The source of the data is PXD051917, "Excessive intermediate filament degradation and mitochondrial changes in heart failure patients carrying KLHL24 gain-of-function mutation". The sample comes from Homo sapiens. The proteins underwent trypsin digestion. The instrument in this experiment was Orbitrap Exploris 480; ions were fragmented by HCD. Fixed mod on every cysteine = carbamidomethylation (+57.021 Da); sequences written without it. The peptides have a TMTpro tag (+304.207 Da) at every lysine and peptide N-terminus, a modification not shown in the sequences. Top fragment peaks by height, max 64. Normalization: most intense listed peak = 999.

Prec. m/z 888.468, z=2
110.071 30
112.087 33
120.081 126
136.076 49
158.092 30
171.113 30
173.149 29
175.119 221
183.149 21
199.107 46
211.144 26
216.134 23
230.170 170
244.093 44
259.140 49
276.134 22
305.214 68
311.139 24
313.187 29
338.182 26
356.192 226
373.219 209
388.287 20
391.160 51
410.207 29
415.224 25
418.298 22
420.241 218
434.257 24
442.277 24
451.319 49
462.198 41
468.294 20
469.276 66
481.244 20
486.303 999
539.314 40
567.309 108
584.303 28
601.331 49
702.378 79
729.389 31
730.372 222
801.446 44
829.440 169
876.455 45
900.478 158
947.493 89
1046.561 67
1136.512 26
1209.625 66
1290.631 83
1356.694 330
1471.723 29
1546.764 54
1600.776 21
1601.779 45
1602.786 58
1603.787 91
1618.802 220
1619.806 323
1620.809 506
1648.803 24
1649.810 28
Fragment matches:
175.119: y(1)
373.219: y(3)
486.303: y(4)
601.331: y(5)
729.389: y(6)
876.455: y(7)
947.493: y(8)
1046.561: y(9)
1209.625: y(10)
1356.694: y(11)
420.241: b(1)
567.309: b(2)
730.372: b(3)
829.440: b(4)
900.478: b(5)
1290.631: b(8)
158.092: y(1)-NH3
259.140: y(2)-NH3
356.192: y(3)-NH3
468.294: y(4)-H2O
469.276: y(4)-NH3
584.303: y(5)-NH3
539.314: a(2)
702.378: a(3)
801.446: a(4)
171.113: int VA
183.149: int LP-CO
199.107: int PT
211.144: int LP
244.093: int QD
276.134: int FQ
311.139: int FY
391.160: int FQD
410.207: int FYV
462.198: int AFQD
481.244: int FYVA
112.087: imm. R-NH3
120.081: imm. F
136.076: imm. Y
305.214: tag ion
Shortlist:
1) DFYVAFQDLPTR [99%]
Modifications: only the fixed ones; Monoisotopic mass: 1774.9215 Da; Intensity explained: 69%; Bond coverage: 10 of 11; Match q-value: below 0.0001; Neutral mass: 1774.921 Da